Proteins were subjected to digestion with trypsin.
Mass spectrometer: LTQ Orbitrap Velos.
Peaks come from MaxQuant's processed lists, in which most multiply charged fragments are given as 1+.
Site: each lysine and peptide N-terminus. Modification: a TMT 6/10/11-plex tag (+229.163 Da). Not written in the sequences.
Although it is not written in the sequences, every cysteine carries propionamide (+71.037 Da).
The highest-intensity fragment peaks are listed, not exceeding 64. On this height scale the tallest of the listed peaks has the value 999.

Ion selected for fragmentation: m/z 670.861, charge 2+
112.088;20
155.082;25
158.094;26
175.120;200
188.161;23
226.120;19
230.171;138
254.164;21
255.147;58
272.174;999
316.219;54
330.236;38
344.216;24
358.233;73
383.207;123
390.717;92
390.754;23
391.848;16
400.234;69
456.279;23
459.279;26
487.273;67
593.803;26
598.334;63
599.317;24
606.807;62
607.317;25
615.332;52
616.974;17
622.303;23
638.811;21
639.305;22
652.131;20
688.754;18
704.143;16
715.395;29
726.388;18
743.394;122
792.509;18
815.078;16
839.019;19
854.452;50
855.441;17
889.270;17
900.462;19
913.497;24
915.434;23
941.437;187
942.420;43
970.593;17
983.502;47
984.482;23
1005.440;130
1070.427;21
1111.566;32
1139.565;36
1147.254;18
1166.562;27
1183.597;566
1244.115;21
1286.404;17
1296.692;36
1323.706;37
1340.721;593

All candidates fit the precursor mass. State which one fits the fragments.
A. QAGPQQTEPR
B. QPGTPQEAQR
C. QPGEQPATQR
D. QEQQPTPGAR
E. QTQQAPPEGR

Final answer: D, QEQQPTPGAR. b and y ions with a match: 5 for A, 3 for B, 3 for C, 10 for D and 5 for E.

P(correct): 99%
Assignments: 112.088 = immonium R-NH3 | 158.094 = y1-NH3 | 175.120 = y1 | 226.120 = internal-PGA | 230.171 = intact tag | 330.236 = a1 | 358.233 = b1 | 383.207 = y4-NH3 | 400.234 = y4 | 459.279 = a2 | 487.273 = b2 | 598.334 = y6 | 615.332 = b3 | 715.395 = a4 | 726.388 = y7 | 743.394 = b4 | 854.452 = y8 | 983.502 = y9 | 1340.721 = precursor